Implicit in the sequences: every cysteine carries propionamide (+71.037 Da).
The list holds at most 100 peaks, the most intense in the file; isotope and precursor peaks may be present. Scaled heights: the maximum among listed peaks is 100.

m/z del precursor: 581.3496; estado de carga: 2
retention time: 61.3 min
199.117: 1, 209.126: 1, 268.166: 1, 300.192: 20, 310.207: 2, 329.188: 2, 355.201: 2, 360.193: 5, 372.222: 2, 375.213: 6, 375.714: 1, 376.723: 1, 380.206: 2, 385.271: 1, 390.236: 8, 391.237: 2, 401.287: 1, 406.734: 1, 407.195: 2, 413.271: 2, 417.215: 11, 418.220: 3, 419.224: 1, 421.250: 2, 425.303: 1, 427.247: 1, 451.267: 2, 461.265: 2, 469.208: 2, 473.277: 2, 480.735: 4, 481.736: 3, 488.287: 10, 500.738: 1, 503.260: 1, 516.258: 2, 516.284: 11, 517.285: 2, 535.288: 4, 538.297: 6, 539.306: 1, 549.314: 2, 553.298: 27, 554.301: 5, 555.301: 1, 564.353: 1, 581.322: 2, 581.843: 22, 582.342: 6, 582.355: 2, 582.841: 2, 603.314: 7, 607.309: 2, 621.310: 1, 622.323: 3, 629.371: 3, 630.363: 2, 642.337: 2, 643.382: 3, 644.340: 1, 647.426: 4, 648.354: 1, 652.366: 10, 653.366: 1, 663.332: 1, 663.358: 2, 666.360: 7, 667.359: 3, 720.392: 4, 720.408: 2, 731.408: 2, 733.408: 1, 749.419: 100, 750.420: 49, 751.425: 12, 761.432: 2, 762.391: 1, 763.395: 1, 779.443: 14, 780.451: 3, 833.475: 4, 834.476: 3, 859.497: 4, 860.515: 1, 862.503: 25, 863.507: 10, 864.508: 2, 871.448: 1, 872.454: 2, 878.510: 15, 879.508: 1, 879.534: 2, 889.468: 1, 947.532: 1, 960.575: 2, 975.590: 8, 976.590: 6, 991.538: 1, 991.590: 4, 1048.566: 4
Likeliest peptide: SVLIPVYGVSK
How sure: firm, 99%
Elemental formula: C55H92N12O15 | Precursor error: +3.6 ppm | Intensity explained: 63% | Bonds covered: 6 of 10 | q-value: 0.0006 | Protein match: Rho-related BTB domain-containing protein 3 (RHOBTB3, O94955)
Fragment annotation: b(3) at 300.192, internal-PVY at 360.193, y(4)-H2O at 372.222, y(7)++ at 375.213, y(7)++ isotope at 375.714, y(4) at 390.236, y(4) isotope at 391.237, internal-YGVS at 407.195, internal-PVYG at 417.215, internal-PVYG isotope at 418.220, internal-PVYG 2nd isotope at 419.224, internal-IPVY at 473.277, internal-PVYGV at 516.284, internal-PVYGV isotope at 517.285, y(5)-H2O at 535.288, y(5) at 553.298, y(5) isotope at 554.301, y(5) 2nd isotope at 555.301, internal-PVYGVS at 603.314, y(6) at 652.366, y(6) isotope at 653.366, y(7)-H2O at 731.408, y(7) at 749.419, y(7) isotope at 750.420, y(7) 2nd isotope at 751.425, y(8) at 862.503, y(8) isotope at 863.507, y(8) 2nd isotope at 864.508, y(9) at 975.590, y(9) isotope at 976.590

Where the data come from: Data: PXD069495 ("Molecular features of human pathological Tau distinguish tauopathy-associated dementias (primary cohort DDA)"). The sample was obtained from Homo sapiens. Sample conditions: material: cerebral cortex; clinical group: chronic traumatic encephalopathy; extract: sarkosyl-insoluble fraction. Proteolysis: trypsin. Data acquired on timsTOF Pro.